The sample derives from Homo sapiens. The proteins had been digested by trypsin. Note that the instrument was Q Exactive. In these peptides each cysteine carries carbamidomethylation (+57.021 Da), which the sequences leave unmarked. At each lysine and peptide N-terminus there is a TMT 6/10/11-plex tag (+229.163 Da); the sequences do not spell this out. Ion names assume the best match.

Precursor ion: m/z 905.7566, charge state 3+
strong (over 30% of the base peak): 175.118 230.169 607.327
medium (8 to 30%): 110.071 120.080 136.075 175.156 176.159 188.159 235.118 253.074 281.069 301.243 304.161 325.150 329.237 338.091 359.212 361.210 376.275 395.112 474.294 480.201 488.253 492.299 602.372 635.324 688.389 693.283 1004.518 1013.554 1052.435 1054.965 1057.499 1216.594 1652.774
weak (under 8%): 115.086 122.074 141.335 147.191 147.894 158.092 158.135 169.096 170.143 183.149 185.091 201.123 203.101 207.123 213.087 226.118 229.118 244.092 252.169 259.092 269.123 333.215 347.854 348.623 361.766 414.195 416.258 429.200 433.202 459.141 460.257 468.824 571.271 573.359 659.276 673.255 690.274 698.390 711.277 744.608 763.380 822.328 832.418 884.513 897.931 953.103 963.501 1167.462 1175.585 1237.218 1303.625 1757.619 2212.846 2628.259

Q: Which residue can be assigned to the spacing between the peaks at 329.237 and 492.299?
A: The distance between the peaks is 163.062, which fits the residue mass of tyrosine (Y), 163.063.

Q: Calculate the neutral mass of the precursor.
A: Taking the proton mass 1.00728 off the m/z and then multiplying by 3 gives 2714.248 Da.

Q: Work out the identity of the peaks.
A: 175.118 y1 | 304.161 y2 | 433.202 y3 | 693.283 y5 | 822.328 y6 | 1052.435 y8 | 1167.462 y9 | 1054.965 y15^2 | 329.237 b1 | 492.299 b2 | 607.327 b3 | 832.418 b10^2 | 897.931 b11^2 | 158.092 y1-NH3 | 474.294 b2-H2O | 301.243 a1 | 136.075 immonium Y | 230.169 whole tag

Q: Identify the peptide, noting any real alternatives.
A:
- VYDPKNEEDDMVEMEEER (prob. 99%)

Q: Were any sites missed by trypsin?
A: Yes, 1; the enzyme did not cut after K5.

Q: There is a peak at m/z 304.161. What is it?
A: m/z 304.161, ion y2, the last 2 residues (ER), charge 1+.

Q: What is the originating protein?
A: Nucleobindin-2 (NUCB2, P80303), residues 277 to 294.